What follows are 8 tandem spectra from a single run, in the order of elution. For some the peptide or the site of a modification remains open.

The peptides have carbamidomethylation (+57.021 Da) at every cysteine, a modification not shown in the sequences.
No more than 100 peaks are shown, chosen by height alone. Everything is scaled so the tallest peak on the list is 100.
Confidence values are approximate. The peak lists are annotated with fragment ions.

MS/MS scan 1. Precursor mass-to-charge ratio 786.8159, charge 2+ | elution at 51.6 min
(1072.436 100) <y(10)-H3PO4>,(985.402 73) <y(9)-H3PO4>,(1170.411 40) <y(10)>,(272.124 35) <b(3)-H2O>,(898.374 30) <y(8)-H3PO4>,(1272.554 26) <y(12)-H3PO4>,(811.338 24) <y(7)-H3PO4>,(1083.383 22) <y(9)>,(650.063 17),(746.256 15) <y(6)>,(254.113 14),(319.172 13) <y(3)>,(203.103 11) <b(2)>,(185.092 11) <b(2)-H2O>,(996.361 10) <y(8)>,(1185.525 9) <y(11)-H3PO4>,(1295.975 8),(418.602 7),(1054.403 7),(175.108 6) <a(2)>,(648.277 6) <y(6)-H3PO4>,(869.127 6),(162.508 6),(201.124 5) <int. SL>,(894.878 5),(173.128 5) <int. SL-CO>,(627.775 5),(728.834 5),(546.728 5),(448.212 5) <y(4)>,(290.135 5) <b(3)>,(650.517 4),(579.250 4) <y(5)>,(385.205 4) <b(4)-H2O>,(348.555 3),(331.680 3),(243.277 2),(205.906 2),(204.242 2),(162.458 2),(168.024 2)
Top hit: TTSLSSSYS[Phospho]MEGSR
P(correct): 99%
Intensity explained: 81%; Backbone bonds with an ion: 9 of 13; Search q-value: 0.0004; From protein: Protein NDRG2 (LOC113041674, A0A6P6J6Y2)

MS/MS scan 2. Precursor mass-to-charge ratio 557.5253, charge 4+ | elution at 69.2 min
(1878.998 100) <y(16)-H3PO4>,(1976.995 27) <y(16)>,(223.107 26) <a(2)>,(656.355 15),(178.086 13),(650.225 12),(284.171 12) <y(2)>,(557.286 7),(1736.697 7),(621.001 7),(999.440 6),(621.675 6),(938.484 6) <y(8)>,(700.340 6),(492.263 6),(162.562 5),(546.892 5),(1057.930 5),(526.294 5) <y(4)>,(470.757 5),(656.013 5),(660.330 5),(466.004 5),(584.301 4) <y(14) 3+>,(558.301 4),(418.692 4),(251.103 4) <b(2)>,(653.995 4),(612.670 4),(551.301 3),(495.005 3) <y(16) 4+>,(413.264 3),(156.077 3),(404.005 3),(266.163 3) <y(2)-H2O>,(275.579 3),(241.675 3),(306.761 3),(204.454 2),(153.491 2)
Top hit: YSPERTS[Phospho]FIKDSPLLEHK
P(correct): 40%
Could also be: YSPERTSFIKDS[Phospho]PLLEHK, 20%; YSPERT[Phospho]SFIKDSPLLEHK, 20%
The site of the modification is ambiguous.
From protein: LOW QUALITY PROTEIN: solute carrier organic anion transporter family member 1C1 (LOC113059525, A0AC58RKL3)

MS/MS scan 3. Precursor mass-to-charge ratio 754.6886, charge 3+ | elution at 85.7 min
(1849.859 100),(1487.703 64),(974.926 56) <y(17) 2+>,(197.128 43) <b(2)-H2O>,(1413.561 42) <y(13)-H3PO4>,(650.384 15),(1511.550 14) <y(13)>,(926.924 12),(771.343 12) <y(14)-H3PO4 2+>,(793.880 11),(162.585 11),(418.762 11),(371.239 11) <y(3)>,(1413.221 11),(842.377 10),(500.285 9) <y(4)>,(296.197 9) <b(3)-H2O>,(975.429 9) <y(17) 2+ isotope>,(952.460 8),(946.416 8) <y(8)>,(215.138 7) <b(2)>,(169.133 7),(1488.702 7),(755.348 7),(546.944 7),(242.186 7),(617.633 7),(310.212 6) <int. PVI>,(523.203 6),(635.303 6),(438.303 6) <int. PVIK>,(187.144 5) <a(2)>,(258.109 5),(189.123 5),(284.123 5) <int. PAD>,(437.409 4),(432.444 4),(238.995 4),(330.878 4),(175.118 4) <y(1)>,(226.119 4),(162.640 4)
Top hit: ITVPVIKPADS[Phospho]DSDEDEPVR
P(correct): 75%
Could also be: ITVPVIKPADSDS[Phospho]DEDEPVR, 15%
The site of the modification is ambiguous.
From protein: Proline-rich protein PRCC-like (LOC113119968, A0A6P6RJU3)

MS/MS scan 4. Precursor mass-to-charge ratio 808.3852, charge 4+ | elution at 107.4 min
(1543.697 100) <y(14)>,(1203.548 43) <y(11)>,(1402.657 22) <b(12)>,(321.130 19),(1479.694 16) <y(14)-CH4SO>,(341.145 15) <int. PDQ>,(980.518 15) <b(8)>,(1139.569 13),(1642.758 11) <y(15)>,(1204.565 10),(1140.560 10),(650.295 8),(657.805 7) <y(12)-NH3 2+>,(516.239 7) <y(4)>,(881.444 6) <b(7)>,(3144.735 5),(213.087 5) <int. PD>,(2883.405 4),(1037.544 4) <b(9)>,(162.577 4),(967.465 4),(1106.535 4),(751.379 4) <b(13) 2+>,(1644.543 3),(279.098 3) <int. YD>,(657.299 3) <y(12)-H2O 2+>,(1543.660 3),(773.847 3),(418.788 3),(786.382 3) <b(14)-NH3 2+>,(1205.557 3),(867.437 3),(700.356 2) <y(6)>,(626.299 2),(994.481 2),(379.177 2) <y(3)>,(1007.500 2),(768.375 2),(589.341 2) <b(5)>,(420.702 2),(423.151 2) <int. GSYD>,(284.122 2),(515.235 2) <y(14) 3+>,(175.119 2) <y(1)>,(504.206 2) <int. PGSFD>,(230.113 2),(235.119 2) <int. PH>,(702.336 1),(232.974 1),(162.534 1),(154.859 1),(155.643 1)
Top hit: IPHLQYEVGSYDVSVPDQPGSFDAIHGM[Oxidation]R
P(correct): 90%
Intensity explained: 70%; Backbone bonds with an ion: 13 of 28; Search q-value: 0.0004

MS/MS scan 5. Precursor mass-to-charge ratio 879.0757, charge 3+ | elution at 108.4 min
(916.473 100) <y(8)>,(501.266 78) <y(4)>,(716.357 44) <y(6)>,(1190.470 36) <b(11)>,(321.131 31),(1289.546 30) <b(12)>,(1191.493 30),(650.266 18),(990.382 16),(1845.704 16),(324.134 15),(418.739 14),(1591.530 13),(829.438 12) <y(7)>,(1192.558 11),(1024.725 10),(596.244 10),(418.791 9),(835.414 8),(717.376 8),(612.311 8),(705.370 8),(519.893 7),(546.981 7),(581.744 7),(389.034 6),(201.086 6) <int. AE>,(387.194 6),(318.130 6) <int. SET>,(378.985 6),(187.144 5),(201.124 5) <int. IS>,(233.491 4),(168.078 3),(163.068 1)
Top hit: LPS[Phospho]PSQDGQAEVSETISLSQPQEK
P(correct): 60%
Could also be: LPSPS[Phospho]QDGQAEVSETISLSQPQEK, 15%; LPSPSQDGQAEVS[Phospho]ETISLSQPQEK, 5%; LPSPSQDGQAEVSET[Phospho]ISLSQPQEK, 5%
The site of the modification is ambiguous.
From protein: Capping protein, Arp2/3 and myosin-I linker protein 2-like isoform X2 (LOC113061590, A0A6P6LS58)

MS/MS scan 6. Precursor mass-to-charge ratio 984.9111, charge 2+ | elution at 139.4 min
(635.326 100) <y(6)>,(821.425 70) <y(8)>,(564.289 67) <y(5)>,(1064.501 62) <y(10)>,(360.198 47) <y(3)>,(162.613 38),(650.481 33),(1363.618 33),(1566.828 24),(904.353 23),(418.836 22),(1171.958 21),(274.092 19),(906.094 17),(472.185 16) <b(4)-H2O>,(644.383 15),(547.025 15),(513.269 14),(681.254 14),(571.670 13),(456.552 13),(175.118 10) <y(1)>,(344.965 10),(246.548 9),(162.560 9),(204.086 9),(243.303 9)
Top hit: [Gln->pyro-Glu]-QYSQTS[Phospho]FDQSVAGFGQR
P(correct): 35%
Could also be: [Gln->pyro-Glu]-QYSQT[Phospho]SFDQSVAGFGQR, 35%; [Gln->pyro-Glu]-QYS[Phospho]QTSFDQSVAGFGQR, 20%
The site of the modification is ambiguous.
From protein: Synaptoporin-like isoform X1 (LOC113095539, A0A6P6P748)

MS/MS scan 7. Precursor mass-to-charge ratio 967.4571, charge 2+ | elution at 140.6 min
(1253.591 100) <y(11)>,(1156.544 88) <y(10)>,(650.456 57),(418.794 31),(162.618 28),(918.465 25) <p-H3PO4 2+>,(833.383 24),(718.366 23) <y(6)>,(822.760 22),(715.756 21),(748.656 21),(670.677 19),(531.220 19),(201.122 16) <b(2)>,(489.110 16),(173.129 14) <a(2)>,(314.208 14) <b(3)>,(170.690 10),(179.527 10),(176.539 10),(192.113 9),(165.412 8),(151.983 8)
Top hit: TVLSIS[Phospho]PPPEDLLDDSR
P(correct): 75%
Could also be: TVLS[Phospho]ISPPPEDLLDDSR, 15%
The site of the modification is ambiguous.

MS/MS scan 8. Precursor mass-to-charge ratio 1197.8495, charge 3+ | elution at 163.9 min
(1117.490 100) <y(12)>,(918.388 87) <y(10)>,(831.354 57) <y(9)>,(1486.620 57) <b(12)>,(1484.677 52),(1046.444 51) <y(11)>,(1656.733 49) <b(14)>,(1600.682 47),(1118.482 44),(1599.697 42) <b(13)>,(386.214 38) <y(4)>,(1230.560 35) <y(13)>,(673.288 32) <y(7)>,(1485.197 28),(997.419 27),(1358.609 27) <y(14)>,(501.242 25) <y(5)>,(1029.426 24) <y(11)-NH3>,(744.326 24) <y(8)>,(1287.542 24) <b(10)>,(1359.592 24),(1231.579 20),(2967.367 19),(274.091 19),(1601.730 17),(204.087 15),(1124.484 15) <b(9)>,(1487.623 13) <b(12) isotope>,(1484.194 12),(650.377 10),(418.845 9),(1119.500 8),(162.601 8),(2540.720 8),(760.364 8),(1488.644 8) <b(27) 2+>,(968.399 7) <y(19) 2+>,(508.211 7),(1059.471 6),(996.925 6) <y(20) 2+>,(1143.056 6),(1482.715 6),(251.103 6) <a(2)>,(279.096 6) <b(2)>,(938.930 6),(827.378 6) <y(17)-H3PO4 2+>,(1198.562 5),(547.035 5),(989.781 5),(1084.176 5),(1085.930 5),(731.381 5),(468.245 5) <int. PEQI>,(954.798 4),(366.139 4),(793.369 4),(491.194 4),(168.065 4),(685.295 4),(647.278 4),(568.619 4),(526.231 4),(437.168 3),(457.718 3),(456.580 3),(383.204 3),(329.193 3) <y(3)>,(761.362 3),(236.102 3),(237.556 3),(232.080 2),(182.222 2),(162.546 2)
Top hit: DYFGDFIEHYAQLGPSS[Phospho]PEQIAQSSAGDDGGPR
P(correct): 90%
Could also be: DYFGDFIEHYAQLGPS[Phospho]SPEQIAQSSAGDDGGPR, 5%
The site of the modification is ambiguous.
Intensity explained: 60%; Backbone bonds with an ion: 18 of 32; From protein: Transcriptional regulator protein Pur-beta (purbb, A0A6P6Q9N2)

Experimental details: Organism of origin: Carassius carassius. Brain tissue lysed, acetone-precipitated, reduced, alkylated and trypsin-digested; phosphopeptides enriched on TiO2; nano-LC C18 50 cm, 180 min gradient; Q Exactive data-dependent top-10 HCD, label-free quantitation. Recorded for this sample: material: brain; extract: phosphopeptides (TiO2 enrichment). Protease: trypsin. The spectra were recorded on Q Exactive.